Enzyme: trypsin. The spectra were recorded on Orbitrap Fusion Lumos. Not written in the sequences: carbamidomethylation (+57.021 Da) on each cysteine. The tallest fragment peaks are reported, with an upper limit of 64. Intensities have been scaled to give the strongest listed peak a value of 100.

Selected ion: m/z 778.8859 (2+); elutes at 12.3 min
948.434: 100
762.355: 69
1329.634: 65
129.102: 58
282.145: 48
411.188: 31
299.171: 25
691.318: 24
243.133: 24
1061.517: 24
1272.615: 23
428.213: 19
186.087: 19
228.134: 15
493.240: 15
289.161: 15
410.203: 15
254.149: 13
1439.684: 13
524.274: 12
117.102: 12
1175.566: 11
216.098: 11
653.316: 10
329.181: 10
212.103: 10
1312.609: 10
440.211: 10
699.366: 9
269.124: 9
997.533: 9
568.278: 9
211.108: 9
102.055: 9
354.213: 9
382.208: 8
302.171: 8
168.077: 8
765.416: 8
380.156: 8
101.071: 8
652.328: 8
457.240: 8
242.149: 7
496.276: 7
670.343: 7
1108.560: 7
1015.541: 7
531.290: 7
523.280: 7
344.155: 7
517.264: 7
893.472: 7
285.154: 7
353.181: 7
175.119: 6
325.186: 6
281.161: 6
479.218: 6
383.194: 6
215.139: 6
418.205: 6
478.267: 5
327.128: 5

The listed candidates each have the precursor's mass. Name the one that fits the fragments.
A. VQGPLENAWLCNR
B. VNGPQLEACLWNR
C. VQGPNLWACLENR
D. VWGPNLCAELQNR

Option C, VQGPNLWACLENR. Count the b and y ions that match: 10 for A, 5 for B, 14 for C and 2 for D.

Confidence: near certain, 99%
Fragment assignments: {"immonium Q": 101.07, "immonium E": 102.06, "y(1)": 175.12, "internal QG": 186.09, "b(2)-NH3": 211.11, "internal PN": 212.10, "internal LE-CO": 215.14, "b(2)": 228.13, "internal LE": 243.13, "internal GPN": 269.12, "b(3)": 285.15, "y(2)": 289.16, "internal PNL": 325.19, "a(4)": 354.21, "b(4)": 382.21, "y(3)": 418.21, "y(4)": 531.29, "y(5)": 691.32, "y(6)": 762.36, "y(7)": 948.43, "y(8)": 1061.52, "y(9)": 1175.57, "y(10)": 1272.62, "y(11)-NH3": 1312.61, "y(11)": 1329.63, "y(12)-H2O": 1439.68}